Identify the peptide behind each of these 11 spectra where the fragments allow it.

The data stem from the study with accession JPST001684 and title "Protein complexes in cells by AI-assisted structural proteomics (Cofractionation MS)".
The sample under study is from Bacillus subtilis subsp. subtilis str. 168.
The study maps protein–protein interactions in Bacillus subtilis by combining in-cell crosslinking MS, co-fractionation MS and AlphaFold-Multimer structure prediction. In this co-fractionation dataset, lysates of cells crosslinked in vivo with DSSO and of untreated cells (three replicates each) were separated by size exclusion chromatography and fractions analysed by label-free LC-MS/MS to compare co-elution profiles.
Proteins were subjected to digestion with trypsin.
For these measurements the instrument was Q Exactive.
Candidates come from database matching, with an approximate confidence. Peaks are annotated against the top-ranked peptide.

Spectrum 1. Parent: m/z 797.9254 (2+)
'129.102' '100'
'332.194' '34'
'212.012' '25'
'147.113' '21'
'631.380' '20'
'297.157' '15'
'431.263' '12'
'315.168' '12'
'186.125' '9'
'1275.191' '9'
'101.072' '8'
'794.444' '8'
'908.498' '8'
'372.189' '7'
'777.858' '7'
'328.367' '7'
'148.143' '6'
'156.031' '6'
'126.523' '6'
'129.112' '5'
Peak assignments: y1 +K at 147.113, y3 +GQ at 332.194, y4 +V at 431.263, y6 +SI at 631.380, y7 +Y at 794.444, b3 +EGK at 315.168, b4 +G at 372.189, y1-18 at 129.102, b3-18 at 297.157, imm Q at 101.072
Call: EGKGSQTLYSIVGQK
Confidence: firm
Could also be: none
Mods: none
Error: +0.0 ppm
Residues the ladder does not order: E1-K3, S5-L8, S10-I11, G13-Q14

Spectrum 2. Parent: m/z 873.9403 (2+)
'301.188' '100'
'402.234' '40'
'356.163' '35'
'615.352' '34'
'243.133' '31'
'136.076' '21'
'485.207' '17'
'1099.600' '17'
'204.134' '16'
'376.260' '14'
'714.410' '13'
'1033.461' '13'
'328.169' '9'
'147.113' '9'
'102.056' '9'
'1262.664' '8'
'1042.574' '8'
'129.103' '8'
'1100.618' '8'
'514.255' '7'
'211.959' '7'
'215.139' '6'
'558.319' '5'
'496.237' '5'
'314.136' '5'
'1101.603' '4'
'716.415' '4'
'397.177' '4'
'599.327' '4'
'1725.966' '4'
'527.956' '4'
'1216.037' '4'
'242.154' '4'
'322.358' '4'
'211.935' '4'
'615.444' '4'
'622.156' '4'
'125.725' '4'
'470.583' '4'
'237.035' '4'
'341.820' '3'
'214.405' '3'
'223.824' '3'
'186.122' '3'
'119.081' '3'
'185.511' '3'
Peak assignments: y1 +K at 147.113, y2 +G at 204.134, y3 +P at 301.188, y4 +T at 402.234, y6 +GV at 558.319, y7 +G at 615.352, y8 +V at 714.410, y11 +TNI at 1042.574, y12 +G at 1099.600, y13 +Y at 1262.664, b3 +(pyro)-QML at 356.163, b4 +E at 485.207, b9 at 1033.461, y1-18 at 129.103, y2-18 at 186.122, a3 at 328.169, int(LE-28) at 215.139, int(LE) at 243.133, imm E at 102.056, imm Y at 136.076
Call: (pyro)-QMLEYGTNIVGGVTPGK
Confidence: firm
Could also be: none
Mods: cyclisation to pyroglutamate on the N-terminus
Error: +0.1 ppm
Residues the ladder does not order: Q1-L3, T7-I9, G12-V13

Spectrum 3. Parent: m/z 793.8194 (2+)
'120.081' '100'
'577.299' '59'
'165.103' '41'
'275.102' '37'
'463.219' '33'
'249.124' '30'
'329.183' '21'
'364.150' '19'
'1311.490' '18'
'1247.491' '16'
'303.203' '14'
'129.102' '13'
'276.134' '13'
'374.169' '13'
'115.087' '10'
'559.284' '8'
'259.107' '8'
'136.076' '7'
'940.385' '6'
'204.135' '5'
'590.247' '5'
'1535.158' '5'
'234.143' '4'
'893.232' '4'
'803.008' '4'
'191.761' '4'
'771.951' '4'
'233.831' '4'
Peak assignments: y2 +SK at 234.143, y11 at 1311.490, b2 +FQ at 276.134, y1-18 at 129.102, y8-64 at 940.385, b2-17 at 259.107, imm F at 120.081, imm Y at 136.076
Call: FQGSYSDYM(ox)EESK
Confidence: tentative
Could also be: none

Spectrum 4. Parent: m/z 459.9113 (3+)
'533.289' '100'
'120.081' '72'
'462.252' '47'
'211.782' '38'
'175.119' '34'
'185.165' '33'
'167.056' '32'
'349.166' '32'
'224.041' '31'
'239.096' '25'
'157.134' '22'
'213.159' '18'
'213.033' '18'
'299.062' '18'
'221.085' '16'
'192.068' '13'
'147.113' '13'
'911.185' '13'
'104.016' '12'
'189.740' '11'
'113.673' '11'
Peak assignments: y1 +R at 175.119, y2 +C[+71.0371] at 349.166, y3 +I at 462.252, y4 +A at 533.289, b2 +VI at 213.159, a2 at 185.165, imm F at 120.081
Call: VIFEGDALAIC[+71.0371]R
Confidence: good
Could also be: none

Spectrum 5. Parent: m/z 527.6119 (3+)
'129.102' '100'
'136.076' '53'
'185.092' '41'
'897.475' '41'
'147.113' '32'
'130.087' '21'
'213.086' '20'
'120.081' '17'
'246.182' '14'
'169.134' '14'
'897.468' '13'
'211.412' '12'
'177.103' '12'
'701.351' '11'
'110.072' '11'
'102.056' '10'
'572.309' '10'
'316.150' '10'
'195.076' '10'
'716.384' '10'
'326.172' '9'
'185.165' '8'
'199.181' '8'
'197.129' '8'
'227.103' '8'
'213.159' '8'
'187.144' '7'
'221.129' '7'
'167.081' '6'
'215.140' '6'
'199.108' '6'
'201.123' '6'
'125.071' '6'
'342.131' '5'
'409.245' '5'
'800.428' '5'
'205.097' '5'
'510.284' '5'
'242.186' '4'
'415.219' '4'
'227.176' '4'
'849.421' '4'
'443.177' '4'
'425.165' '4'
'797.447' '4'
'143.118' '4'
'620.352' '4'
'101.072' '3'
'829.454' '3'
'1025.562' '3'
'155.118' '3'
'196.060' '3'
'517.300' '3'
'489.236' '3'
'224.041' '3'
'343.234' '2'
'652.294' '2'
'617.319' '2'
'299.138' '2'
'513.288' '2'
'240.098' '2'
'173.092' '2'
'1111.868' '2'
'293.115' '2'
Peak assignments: y1 +K at 147.113, y2 +V at 246.182, y3 +Y at 409.245, y4 +Y at 572.309, y5 +E at 701.351, y6 +V at 800.428, y7 +P at 897.475, y8 +K at 1025.562, y8^2 at 513.288, y10^2 +TL at 620.352, b2 +DP at 213.086, b3 +E at 342.131, b4 +T at 443.177, y1-18 at 129.102, y1-17 at 130.087, b2-18 at 195.076, b4-18 at 425.165, a2 at 185.092, int(PV-28) at 169.134, int(TL-28) at 187.144, int(PV) at 197.129, int(PE-28) at 199.108, int(TL) at 215.140, int(PE) at 227.103, int(LK) at 242.186, int(EY) at 293.115, int(PVE) at 326.172, int(TLK) at 343.234, int(PVEY) at 489.236, int(PVEYY) at 652.294, imm E at 102.056, imm Y at 136.076
Call: DPETLKPVEYYVK
Confidence: firm
Could also be: none
Mods: none
Error: +0.3 ppm
Residues the ladder does not order: D1-P2

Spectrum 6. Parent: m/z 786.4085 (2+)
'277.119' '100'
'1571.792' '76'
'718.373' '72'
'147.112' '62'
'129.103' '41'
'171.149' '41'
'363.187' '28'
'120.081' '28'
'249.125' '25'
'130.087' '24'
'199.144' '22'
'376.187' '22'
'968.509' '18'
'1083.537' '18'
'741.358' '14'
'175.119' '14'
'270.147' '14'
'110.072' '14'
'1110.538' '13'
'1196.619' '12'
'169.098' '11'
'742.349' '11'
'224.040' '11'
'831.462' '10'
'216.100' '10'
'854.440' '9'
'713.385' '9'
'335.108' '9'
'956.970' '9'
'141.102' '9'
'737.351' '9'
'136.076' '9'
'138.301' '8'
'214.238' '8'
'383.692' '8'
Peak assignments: y1 +K at 147.112, y3 +SE at 363.187, y8 at 718.373, y9 +I at 831.462, y10 +H at 968.509, y11 +D at 1083.537, y12 +I at 1196.619, b2 +FE at 277.119, b3 +V at 376.187, b6 +IDH at 741.358, b7 +I at 854.440, b11 at 1110.538, y1-18 at 129.103, y1-17 at 130.087, a2 at 249.125, imm H at 110.072, imm F at 120.081
Call: FEVIDHIGAGAVSEK
Confidence: firm
Could also be: none
Mods: none
Error: +2.1 ppm
Residues the ladder does not order: F1-E2, G8-A11, S13-E14

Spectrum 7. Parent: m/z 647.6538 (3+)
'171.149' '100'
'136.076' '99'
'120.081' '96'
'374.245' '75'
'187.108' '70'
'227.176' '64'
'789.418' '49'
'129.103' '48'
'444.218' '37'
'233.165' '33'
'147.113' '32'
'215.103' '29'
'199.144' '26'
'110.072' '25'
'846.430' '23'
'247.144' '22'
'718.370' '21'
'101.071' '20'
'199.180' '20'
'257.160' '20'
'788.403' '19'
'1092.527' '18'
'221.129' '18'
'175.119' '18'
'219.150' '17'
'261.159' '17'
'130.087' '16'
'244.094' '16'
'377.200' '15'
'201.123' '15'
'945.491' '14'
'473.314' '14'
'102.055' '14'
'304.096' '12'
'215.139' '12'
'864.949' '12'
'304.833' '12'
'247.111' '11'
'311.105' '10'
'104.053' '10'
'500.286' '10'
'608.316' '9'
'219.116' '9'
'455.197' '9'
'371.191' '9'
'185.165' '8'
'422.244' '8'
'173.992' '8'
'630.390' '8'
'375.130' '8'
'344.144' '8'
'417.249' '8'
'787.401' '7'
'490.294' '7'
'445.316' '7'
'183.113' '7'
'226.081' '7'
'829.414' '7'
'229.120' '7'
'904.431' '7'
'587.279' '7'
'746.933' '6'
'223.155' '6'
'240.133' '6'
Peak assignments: y1 +K at 147.113, y3 +TE at 377.200, y4 +L at 490.294, y6 +NN at 718.370, y7 +Q at 846.430, y8 +V at 945.491, y9 +M(ox) at 1092.527, b2 +VV at 199.144, b4 +GD at 371.191, y1-18 at 129.103, y1-17 at 130.087, y7-17 at 829.414, a2 at 171.149, int(GDM) at 304.096, int(GDMA) at 375.130, imm Q at 101.071, imm E at 102.055, imm M at 104.053, imm Y at 136.076
Call: VVGDMALYM(ox)VQNNLTEK
Confidence: good
Could also be: none
Mods: oxidation on M9
Error: +0.6 ppm
Residues the ladder does not order: G3-D4, M5-Y8, T15-E16

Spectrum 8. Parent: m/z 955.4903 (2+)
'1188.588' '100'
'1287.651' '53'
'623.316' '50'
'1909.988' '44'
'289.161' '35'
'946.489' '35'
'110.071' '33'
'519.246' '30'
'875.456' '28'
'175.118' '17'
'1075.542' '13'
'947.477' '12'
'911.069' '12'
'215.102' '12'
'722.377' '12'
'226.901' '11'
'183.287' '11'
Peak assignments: y1 +R at 175.118, y2 +N at 289.161, y4 +TE at 519.246, y8 at 875.456, y9 +A at 946.489, y11 +NQ at 1188.588, y12 +V at 1287.651, b2 +DV at 215.102, b6 at 623.316, b7 +V at 722.377, imm H at 110.071
Call: DVLGTHVNQAGSLVTENR
Confidence: good
Could also be: none
Mods: none
Error: +0.4 ppm
Residues the ladder does not order: D1-V2, L3-H6, N8-Q9, G11-V14, T15-E16

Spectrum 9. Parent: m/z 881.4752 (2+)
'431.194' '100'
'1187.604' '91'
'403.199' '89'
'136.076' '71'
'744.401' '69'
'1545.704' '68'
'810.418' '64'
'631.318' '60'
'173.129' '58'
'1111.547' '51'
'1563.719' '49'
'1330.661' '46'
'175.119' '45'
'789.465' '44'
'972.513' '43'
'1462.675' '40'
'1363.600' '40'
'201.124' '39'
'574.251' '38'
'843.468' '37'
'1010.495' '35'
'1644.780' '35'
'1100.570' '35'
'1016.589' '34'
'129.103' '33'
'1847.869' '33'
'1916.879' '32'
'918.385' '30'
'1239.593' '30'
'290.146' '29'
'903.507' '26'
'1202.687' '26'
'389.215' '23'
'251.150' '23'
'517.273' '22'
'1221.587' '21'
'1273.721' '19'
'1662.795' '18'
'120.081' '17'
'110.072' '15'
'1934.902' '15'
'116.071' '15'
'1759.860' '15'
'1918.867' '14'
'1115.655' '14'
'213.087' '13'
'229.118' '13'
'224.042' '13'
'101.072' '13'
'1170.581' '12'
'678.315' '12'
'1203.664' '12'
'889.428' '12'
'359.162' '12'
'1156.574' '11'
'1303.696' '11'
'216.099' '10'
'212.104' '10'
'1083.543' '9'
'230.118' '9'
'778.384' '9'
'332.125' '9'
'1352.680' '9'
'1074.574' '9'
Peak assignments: y1 +R at 175.119, y7 at 789.465, y8 +N at 903.507, y9 +L at 1016.589, y10 +V at 1115.655, y11 +S at 1202.687, y12 +A at 1273.721, imm Q at 101.072, imm F at 120.081
Call: TASQTASVLNPGLSLFR
Confidence: good
Could also be: none
Mods: none
Error: -3.5 ppm
Residues the ladder does not order: T1-T5, P11-F16

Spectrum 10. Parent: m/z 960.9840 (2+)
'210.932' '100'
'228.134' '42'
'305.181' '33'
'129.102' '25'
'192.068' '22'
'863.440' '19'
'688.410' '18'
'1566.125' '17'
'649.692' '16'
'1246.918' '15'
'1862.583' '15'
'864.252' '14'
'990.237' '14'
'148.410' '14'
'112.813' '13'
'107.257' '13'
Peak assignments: y3 +SAK at 305.181, y9 at 863.440, b2 +VQ at 228.134, y1-18 at 129.102
Call: VQMAKEEELAESSAISAK
Confidence: tentative
Could also be: none

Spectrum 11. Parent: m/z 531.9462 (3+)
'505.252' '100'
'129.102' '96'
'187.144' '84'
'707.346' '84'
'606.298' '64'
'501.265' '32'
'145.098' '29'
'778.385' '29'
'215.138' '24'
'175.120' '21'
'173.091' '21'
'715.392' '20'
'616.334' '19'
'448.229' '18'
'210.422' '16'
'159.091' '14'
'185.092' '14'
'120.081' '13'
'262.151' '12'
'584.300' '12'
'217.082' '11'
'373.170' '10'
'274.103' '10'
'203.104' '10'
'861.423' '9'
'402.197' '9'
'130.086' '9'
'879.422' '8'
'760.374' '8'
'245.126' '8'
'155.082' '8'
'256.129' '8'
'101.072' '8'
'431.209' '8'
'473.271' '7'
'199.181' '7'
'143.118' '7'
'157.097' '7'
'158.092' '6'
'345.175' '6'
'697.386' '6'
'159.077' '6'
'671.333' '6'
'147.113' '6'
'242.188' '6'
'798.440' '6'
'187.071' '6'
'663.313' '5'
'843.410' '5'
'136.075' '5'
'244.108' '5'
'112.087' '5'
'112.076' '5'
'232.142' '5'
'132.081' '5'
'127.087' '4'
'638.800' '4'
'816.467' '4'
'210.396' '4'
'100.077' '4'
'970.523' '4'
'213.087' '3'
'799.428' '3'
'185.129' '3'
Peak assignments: y1 +R at 175.120, y2 +S at 262.151, y3 +W at 448.229, y4 +G at 505.252, y5 +T at 606.298, y6 +T at 707.346, y7 +A at 778.385, y8 +T at 879.422, b2 +TL at 215.138, b6 at 616.334, b7 +V at 715.392, y1-17 at 158.092, y2-17 at 245.126, y3-17 at 431.209, y6-18^2 at 345.175, y7-18 at 760.374, y8-18 at 861.423, b7-18 at 697.386, b8-18 at 798.440, b10-18 at 970.523, a2 at 187.144, int(GV-28) at 129.102, int(TA-28) at 145.098, int(TA-18) at 155.082, int(GV) at 157.097, int(TG) at 159.077, int(TA) at 173.091, int(TT-18) at 185.092, int(EG) at 187.071, int(TT) at 203.104, int(SE) at 217.082, int(LK) at 242.188, int(GW) at 244.108, int(SEG) at 274.103, int(SEGV) at 373.170, int(KSEG) at 402.197, imm R-17 at 112.087, imm W at 159.091
Call: TLKSEGVTATTGWSR
Confidence: firm
Could also be: none
Mods: none
Error: +0.6 ppm
Residues the ladder does not order: T1-L2, K3-G6